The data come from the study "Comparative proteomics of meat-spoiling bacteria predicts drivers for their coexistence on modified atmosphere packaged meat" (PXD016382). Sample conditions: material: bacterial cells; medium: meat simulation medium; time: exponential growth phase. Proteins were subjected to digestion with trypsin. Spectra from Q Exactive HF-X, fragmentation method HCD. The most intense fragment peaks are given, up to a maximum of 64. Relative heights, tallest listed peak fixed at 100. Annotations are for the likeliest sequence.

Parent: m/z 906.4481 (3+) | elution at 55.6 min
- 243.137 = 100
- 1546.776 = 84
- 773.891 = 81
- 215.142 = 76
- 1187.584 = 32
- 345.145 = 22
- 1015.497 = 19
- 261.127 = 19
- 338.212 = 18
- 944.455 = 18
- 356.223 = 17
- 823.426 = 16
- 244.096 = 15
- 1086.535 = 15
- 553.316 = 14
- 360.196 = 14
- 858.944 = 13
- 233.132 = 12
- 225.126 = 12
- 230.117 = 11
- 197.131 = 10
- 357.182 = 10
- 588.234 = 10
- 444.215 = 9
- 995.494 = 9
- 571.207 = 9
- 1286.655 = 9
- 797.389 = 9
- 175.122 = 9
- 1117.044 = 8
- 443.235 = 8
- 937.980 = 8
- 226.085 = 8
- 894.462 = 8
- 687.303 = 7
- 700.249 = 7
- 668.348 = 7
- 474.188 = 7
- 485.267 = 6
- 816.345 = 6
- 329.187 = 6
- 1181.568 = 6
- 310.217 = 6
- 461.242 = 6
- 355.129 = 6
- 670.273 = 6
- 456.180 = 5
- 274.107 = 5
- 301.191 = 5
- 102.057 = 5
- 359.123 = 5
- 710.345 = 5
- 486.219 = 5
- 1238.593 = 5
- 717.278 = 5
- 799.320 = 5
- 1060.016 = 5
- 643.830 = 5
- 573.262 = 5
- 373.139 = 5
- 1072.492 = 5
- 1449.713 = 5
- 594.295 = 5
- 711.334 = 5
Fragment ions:
- a1, 102.06
- y1, 175.12
- int. VP, 197.13
- a2, 215.14
- b2-H2O, 225.13
- int. EN-H2O, 226.09
- int. SAA, 230.12
- int. PY-CO, 233.13
- b2, 243.14
- int. EN, 244.10
- int. PY, 261.13
- int. DSA, 274.11
- int. SAAV, 329.19
- b3-H2O, 338.21
- int. DSAA, 345.15
- int. ENE-H2O, 355.13
- b3, 356.22
- int. IEN, 357.18
- int. NED, 359.12
- int. VPY, 360.20
- int. ENE, 373.14
- int. PYVT, 461.24
- b4, 485.27
- y4, 553.32
- y10(2+), 594.30
- y11(2+), 643.83
- y5, 668.35
- b6-H2O, 710.35
- b6-NH3, 711.33
- y13(2+), 773.89
- y6, 797.39
- y14(2+), 823.43
- y15(2+), 858.94
- y16(2+), 894.46
- y17(2+), 937.98
- y7, 944.46
- y18(2+), 995.49
- y8, 1015.50
- y19(2+), 1060.02
- b10, 1072.49
- y9, 1086.54
- y20(2+), 1117.04
- y21(2+), 1181.57
- y10, 1187.58
- y11, 1286.66
- y12, 1449.71
- y13, 1546.78
Peptide call: EIIENEDSAAVPYVTAAFEDSYKR [0.99]
Calculated mass: 2716.2868 Da
Mass error: +13.1 ppm
Explained intensity: 88%
Bond coverage: 20 of 23
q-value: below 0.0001